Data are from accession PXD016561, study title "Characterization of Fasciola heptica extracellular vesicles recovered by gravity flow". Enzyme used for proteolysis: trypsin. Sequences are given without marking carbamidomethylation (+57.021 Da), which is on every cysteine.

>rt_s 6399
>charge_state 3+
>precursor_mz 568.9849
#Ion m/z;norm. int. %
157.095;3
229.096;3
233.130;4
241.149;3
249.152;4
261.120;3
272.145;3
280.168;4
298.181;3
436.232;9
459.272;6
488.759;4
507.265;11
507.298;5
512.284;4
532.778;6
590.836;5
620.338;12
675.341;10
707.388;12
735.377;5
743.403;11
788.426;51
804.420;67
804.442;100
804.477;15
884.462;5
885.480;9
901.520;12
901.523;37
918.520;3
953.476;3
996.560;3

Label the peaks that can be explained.
y3 +FNR = 436.232, y4 +A = 507.265, y6 +SL = 707.388, y7 +P = 804.442, y8++ +L = 459.272, b5 = 512.284, b6 +Y = 675.341, b7 +L = 788.426, b8 +L = 901.520, y9-NH3++ = 507.298, b11-H2O++ = 590.836

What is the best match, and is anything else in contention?
KNTAPYLLPSLAFNR
Match confidence: 0.99
Alternatives: none

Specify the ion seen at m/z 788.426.
The peak at m/z 788.426 belongs to b7, i.e. the first 7 residues (KNTAPYL), charge 1+.

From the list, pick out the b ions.
b5, b6, b7 and b8.

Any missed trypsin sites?
Missed after K1; count 1.